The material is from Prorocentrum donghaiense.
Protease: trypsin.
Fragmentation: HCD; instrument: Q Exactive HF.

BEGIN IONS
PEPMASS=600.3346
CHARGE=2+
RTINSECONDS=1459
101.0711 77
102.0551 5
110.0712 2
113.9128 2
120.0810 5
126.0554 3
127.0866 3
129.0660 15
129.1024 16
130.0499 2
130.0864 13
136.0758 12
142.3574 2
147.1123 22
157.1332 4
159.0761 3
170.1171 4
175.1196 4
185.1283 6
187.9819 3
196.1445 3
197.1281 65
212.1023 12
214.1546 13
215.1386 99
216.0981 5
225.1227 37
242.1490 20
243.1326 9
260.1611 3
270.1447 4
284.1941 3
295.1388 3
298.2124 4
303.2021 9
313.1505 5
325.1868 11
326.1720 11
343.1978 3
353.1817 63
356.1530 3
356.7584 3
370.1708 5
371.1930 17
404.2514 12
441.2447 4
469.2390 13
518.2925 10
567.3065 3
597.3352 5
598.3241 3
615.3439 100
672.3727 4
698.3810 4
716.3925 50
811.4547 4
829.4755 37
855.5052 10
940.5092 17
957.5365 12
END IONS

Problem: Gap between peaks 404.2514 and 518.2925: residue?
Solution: The residue matching the gap of 114.0411 is asparagine (N), residue mass 114.0429.

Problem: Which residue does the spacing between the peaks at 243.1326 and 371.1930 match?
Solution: The spacing of 128.0604 matches glutamine (Q), whose residue mass is 128.0586.

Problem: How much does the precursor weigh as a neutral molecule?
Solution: A neutral mass of 1198.655 Da follows from (m/z − 1.00728) × 2.

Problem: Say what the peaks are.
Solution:
m/z 147.1123: y(1) +K
m/z 303.2021: y(3) +GV
m/z 404.2514: y(4) +T
m/z 518.2925: y(5) +N
m/z 615.3439: y(6) +P
m/z 716.3925: y(7) +T
m/z 829.4755: y(8) +L
m/z 957.5365: y(9) +Q
m/z 243.1326: b(2) +EI
m/z 371.1930: b(3) +Q
m/z 129.1024: y(1)-H2O
m/z 130.0864: y(1)-NH3
m/z 597.3352: y(6)-H2O
m/z 598.3241: y(6)-NH3
m/z 698.3810: y(7)-H2O
m/z 940.5092: y(9)-NH3
m/z 225.1227: b(2)-H2O
m/z 353.1817: b(3)-H2O
m/z 567.3065: b(5)-H2O
m/z 102.0551: a(1)
m/z 215.1386: a(2)
m/z 343.1978: a(3)
m/z 159.0761: internal-TG
m/z 212.1023: internal-PN
m/z 214.1546: internal-IQ-CO
m/z 216.0981: internal-NT
m/z 242.1490: internal-IQ
m/z 295.1388: internal-TPN-H2O
m/z 313.1505: internal-TPN
m/z 370.1708: internal-PNTG
m/z 469.2390: internal-PNTGV
m/z 101.0711: imm Q

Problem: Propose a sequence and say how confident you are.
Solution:
#1 EIQLTPNTGVK 99%

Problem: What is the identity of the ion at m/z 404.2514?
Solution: The peak at m/z 404.2514 is assigned to y(4), which represents the last 4 residues (TGVK), charge 1+.

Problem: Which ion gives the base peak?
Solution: The ion at m/z 615.3439 is y(6), corresponding to the last 6 residues (PNTGVK), charge 1+.